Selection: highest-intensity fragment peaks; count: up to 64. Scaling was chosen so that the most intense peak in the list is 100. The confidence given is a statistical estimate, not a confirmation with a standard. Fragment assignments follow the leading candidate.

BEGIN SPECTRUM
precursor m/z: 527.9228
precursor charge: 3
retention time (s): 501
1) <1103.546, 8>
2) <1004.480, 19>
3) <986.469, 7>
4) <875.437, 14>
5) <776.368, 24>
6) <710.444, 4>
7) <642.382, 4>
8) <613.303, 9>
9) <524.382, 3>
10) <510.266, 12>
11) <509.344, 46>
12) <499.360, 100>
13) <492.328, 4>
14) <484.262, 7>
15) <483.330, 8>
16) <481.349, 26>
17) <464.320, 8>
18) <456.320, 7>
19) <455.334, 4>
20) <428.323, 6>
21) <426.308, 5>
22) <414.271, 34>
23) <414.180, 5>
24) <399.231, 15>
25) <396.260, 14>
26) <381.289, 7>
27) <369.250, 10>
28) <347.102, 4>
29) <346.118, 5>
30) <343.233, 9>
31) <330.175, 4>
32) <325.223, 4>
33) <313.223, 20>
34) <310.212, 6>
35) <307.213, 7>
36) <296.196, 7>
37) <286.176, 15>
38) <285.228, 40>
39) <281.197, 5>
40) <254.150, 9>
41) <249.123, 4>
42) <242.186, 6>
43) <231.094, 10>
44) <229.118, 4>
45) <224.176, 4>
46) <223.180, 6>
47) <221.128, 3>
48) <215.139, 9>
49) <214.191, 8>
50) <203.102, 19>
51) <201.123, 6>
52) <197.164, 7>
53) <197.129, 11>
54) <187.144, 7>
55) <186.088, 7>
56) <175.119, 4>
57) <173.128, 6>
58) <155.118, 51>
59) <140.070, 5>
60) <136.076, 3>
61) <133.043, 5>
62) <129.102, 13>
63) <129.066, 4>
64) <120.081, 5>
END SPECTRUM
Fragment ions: y1 +R = 175.12, y4 +THA = 484.26, y5 +E = 613.30, y6 +Y = 776.37, y7 +V = 875.44, y8 +E = 1004.48, y9 +V = 1103.55, b2 +TE = 231.09, y8-H2O = 986.47, a2 = 203.10, imm F = 120.08, imm Y = 136.08
Interpretation: TEFTVEVYETHAR (99%)
PTMs: none
Molecular formula: C70H104N18O24
Precursor mass error: -0.3 ppm
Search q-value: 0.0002
Order taken from the database: T1-E2, F3-T4, T10-A12

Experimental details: Proteins were subjected to digestion with trypsin. Mass spectrometer: Orbitrap Fusion Lumos.